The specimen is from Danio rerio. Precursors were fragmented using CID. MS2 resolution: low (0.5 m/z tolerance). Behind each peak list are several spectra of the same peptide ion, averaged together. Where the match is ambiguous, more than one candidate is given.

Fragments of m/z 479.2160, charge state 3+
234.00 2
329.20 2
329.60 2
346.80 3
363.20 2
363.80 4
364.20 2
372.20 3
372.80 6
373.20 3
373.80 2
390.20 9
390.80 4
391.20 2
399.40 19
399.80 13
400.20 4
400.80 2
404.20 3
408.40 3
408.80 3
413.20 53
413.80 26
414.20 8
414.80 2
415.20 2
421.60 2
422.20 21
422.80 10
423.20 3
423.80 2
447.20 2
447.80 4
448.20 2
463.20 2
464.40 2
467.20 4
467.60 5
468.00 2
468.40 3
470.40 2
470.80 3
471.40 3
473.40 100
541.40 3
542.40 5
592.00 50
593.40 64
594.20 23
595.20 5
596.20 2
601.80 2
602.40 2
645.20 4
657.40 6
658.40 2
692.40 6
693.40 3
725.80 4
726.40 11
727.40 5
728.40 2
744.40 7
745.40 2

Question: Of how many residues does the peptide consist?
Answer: 13 residues in total.

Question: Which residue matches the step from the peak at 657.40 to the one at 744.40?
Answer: The observed gap, 87.00, agrees with the residue mass of serine (S), 87.03.

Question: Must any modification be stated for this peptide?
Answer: No, none.

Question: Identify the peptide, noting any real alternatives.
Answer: {"HVTGFDSVDDESK": "very high"}

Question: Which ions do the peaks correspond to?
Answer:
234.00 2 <?>
329.20 2 <?>
329.60 2 <?>
346.80 3 <?>
363.20 2 <y3>
363.80 4 <?>
364.20 2 <?>
372.20 3 <?>
372.80 6 <b7^2+>
373.20 3 <?>
373.80 2 <?>
390.20 9 <y7^2+>
390.80 4 <?>
391.20 2 <?>
399.40 19 <?>
399.80 13 <?>
400.20 4 <?>
400.80 2 <?>
404.20 3 <?>
408.40 3 <?>
408.80 3 <?>
413.20 53 <b8-18^2+>
413.80 26 <?>
414.20 8 <?>
414.80 2 <?>
415.20 2 <?>
421.60 2 <?>
422.20 21 <b8^2+>
422.80 10 <?>
423.20 3 <?>
423.80 2 <?>
447.20 2 <?>
447.80 4 <y8^2+>
448.20 2 <?>
463.20 2 <?>
464.40 2 <?>
467.20 4 <?>
467.60 5 <?>
468.00 2 <?>
468.40 3 <?>
470.40 2 <?>
470.80 3 <?>
471.40 3 <?>
473.40 100 <p-18^3+>
541.40 3 <?>
542.40 5 <b5>
592.00 50 <?>
593.40 64 <y5>
594.20 23 <?>
595.20 5 <?>
596.20 2 <?>
601.80 2 <?>
602.40 2 <?>
645.20 4 <?>
657.40 6 <b6>
658.40 2 <b6 M+1>
692.40 6 <y6>
693.40 3 <y6 M+1>
725.80 4 <?>
726.40 11 <b7-18>
727.40 5 <b7-18 M+1>
728.40 2 <?>
744.40 7 <b7>
745.40 2 <b7 M+1>

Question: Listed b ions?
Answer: b5, b6, b7 and b8.

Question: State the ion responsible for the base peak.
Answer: The ion p-18^3+ gives the peak at m/z 473.40; it corresponds to the whole peptide after loss of water.

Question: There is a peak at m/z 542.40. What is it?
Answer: The peak at m/z 542.40 comes from b5, that is, the first 5 residues (HVTGF), charge 1+.